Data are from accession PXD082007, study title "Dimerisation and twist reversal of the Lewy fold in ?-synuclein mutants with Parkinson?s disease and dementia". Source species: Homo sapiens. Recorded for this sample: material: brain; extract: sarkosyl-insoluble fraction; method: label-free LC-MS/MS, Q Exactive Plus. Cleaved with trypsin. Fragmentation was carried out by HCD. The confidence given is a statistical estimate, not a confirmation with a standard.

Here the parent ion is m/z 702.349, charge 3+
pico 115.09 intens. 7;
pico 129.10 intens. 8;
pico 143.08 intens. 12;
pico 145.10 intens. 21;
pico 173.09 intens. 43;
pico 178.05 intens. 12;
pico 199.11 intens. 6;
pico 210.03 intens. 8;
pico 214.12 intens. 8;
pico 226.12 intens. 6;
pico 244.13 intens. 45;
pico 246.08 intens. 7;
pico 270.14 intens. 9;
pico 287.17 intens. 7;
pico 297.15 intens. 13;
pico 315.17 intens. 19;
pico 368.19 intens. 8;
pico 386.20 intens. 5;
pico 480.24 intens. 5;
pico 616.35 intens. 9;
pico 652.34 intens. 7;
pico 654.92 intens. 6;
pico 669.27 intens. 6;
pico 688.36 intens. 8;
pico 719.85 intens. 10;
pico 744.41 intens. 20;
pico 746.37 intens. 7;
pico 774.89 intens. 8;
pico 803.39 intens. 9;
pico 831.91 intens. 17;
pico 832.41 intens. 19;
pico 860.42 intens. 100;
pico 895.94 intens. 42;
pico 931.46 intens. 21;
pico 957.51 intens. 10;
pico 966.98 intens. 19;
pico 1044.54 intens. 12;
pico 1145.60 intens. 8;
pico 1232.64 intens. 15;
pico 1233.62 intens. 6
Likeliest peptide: TAAAAGGGGSTASTSGGVGAGAGARGK (99%)
Mods: none; Formula: C82H141N31O34; Monoisotopic mass: 2104.0257 Da; Backbone bonds with an ion: 15 of 26; Protein's organism: Homo sapiens; Neutral mass: 2104.025 Da; Peptide ends: one end was not made by the enzyme; Stretches of unproven order: T1-A2, S10-T11, G16-V18, G19-A20, G21-K27
Peak assignments:
y7+ 616.35
y9+ +GA 744.41
y12+ +GGV 957.51
y13+ +S 1044.54
y14+ +T 1145.60
y15+ +S 1232.64
y16++ +A 652.34
y18++ +ST 746.37
y19++ +G 774.89
y20++ +G 803.39
y21++ +G 831.91
y22++ +G 860.42
y23++ +A 895.94
y24++ +A 931.46
y25++ +A 966.98
b2+ +TA 173.09
b3+ +A 244.13
b4+ +A 315.17
b5+ +A 386.20
y1-H2O+ 129.10
b3-H2O+ 226.12
b4-H2O+ 297.15
b5-H2O+ 368.19
a2+ 145.10
a4+ 287.17
AA-CO internal 115.09
AA internal 143.08
AAA internal 214.12
y21++ isotope 832.41